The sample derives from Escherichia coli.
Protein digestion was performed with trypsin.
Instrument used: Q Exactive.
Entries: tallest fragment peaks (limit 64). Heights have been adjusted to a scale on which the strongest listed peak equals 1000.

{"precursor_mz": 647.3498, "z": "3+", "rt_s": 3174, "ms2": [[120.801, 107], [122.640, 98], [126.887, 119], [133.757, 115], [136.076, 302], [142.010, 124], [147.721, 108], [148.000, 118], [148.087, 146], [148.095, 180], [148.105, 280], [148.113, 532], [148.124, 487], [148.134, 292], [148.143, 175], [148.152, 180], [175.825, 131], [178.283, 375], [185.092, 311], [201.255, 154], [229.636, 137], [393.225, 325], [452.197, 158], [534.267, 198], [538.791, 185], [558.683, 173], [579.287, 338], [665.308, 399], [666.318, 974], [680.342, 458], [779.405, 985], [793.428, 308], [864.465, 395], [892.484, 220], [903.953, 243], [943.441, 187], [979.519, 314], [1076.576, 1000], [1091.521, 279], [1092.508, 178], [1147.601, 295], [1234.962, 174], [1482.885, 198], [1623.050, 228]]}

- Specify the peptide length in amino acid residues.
  17 residues long.

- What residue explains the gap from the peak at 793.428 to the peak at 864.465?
  Gap of 71.037 observed, consistent with residue mass 71.037 for alanine (A).

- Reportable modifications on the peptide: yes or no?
  Yes. What should be reported: oxidation on M1.

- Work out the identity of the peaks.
  y10 1076.58
y7 779.41
y6 666.32
b5 680.34
b7 864.47
y5 579.29
y3 393.23
y9 979.52
int(PS) 185.09
b6 793.43
immonium Y 136.08
y11 1147.60
y8 892.48
y10 2+ 538.79

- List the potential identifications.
  M[Oxidation]KQYLIAPSILSADFAR
Conf.: 0.99

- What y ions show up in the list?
  y3, y5, y6, y7, y8, y9, y10 and y11.

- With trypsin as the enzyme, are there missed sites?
  Uncut after K2; total 1.